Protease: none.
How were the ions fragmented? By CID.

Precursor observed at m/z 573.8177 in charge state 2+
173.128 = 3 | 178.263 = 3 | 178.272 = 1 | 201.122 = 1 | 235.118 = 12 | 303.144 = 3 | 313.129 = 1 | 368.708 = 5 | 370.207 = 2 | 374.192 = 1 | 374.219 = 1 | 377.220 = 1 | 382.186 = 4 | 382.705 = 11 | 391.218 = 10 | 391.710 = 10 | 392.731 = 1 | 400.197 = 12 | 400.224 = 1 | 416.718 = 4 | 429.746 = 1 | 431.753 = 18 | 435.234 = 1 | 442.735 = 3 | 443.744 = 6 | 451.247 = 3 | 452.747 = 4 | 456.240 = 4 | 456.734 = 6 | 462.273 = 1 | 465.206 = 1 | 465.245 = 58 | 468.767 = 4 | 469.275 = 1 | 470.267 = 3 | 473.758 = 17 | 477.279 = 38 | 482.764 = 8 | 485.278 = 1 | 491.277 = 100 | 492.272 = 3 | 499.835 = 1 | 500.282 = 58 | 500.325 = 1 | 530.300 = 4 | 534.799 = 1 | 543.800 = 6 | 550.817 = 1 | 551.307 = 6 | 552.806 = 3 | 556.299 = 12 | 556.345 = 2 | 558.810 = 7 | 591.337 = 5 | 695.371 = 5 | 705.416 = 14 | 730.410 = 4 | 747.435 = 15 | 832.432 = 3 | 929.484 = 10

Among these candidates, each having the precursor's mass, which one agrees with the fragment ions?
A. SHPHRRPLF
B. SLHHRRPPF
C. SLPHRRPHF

Candidate C. b and y ions matched: 2 for A, 4 for B and 11 for C.

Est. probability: 99%
Explained peaks: 173.128 (a2); 201.122 (b2); 235.118 (int PH); 303.144 (y2); 374.219 (b6^2); 382.186 (y3-H2O); 391.218 (int PHR); 400.197 (y3); 416.718 (y6-NH3^2); 435.234 (b4); 465.245 (y7-NH3^2); 473.758 (y7^2); 482.764 (b8-NH3^2); 491.277 (b8^2); 530.300 (y8^2); 556.299 (y4); 591.337 (b5); 695.371 (y5-NH3); 730.410 (b6-NH3); 747.435 (b6); 832.432 (y6-NH3); 929.484 (y7-NH3)